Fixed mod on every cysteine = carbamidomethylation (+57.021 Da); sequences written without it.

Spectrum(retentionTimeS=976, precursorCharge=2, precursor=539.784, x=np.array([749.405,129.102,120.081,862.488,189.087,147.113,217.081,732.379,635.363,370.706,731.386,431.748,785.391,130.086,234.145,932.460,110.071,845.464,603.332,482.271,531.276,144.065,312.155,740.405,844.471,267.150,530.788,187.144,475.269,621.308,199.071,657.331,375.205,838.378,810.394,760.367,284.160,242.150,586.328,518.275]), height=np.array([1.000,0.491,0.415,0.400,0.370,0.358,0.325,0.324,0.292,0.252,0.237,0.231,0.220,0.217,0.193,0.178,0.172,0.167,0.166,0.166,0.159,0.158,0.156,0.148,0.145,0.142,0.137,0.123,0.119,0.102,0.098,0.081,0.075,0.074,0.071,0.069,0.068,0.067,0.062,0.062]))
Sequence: DTINGRFQK
Chance of being right: 0.99
Not ruled out: -
Formula: C46H75N15O15
Calculated mass: 1077.5567 Da
Matched intensity: 66%
Cleavages seen: 6 of 8
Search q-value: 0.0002
Peak annotations: {"120.081": "immonium F", "129.102": "y1-H2O", "130.086": "y1-NH3", "147.113": "y1", "189.087": "a2", "199.071": "b2-H2O", "217.081": "b2", "312.155": "b3-H2O", "375.205": "y6^2", "431.748": "y7^2", "482.271": "y8^2", "531.276": "precursor-NH3^2", "635.363": "y5", "657.331": "b6", "732.379": "y6-NH3", "749.405": "y6", "845.464": "y7-NH3", "862.488": "y7", "932.460": "b8"}

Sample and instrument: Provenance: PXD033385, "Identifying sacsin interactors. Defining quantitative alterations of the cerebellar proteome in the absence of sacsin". The study's record names Homo sapiens and Mus musculus. Enzymatic digestion was performed using trypsin. How were the ions fragmented? By HCD.